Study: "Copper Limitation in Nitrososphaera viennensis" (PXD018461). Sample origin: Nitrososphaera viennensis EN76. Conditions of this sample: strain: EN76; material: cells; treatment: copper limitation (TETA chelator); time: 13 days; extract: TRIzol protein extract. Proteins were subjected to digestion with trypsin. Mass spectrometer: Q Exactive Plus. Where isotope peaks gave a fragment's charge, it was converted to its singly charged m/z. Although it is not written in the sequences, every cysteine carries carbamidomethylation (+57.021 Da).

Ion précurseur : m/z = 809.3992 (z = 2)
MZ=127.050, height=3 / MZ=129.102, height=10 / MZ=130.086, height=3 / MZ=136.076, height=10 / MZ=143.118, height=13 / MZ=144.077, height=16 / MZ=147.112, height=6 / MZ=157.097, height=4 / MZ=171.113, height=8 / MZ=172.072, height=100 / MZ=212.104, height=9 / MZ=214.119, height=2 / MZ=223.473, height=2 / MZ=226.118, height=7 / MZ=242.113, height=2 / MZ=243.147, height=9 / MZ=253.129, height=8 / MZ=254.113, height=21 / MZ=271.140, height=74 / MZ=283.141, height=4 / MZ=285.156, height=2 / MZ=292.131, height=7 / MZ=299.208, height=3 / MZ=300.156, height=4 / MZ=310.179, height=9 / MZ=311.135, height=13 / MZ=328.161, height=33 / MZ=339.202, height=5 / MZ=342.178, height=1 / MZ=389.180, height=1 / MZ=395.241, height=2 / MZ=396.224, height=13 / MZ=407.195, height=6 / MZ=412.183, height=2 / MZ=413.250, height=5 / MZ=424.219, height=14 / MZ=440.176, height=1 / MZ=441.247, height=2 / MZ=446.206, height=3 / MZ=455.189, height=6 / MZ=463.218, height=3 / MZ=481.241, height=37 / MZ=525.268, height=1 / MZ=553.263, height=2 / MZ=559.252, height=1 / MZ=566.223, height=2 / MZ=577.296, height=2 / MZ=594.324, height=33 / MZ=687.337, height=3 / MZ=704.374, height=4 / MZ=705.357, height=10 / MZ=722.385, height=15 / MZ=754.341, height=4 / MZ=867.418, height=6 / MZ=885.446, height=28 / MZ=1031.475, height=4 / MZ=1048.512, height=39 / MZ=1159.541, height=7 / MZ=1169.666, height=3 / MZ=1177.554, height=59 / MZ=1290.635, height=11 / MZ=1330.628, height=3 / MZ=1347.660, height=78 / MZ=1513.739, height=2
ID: NGVGIEYYQLGNYK
Confidence in the match: 99%
Close rivals: nothing close
PTMs: none; Chemical formula: C74H108N18O23; Explained intensity: 90%; Backbone bonds with an ion: 12 of 13; From protein: DUF1428 domain-containing protein (NVIE_014490, A0A060HK66); Location: 51-64; Organism: Nitrososphaera viennensis; Precursor neutral mass: 1616.784 Da; Residues whose order the peaks leave open: N1-G2
Assigned peaks: y1 147.11, y2 310.18, y3 424.22, y4 481.24, y5 594.32, y6 722.39, y7 885.45, y8 1048.51, y9 1177.55, y10 1290.64, y11 1347.66, b2 172.07, b3 271.14, b4 328.16, b5 441.25, y1-H2O 129.10, y1-NH3 130.09, y3-NH3 407.20, y5-NH3 577.30, y6-NH3 705.36, y8-NH3 1031.48, y9-H2O 1159.54, y11-NH3 1330.63, b3-H2O 253.13, b3-NH3 254.11, b4-NH3 311.14, b6-NH3 553.26, a2 144.08, a3 243.15, a5 413.25, int. GI-CO 143.12, int. GV 157.10, int. GI 171.11, int. GVG 214.12, int. LGN 285.16, int. YQ 292.13, int. GIE 300.16, int. YYQ 455.19, int. GIEY 463.22, Imm-Y 136.08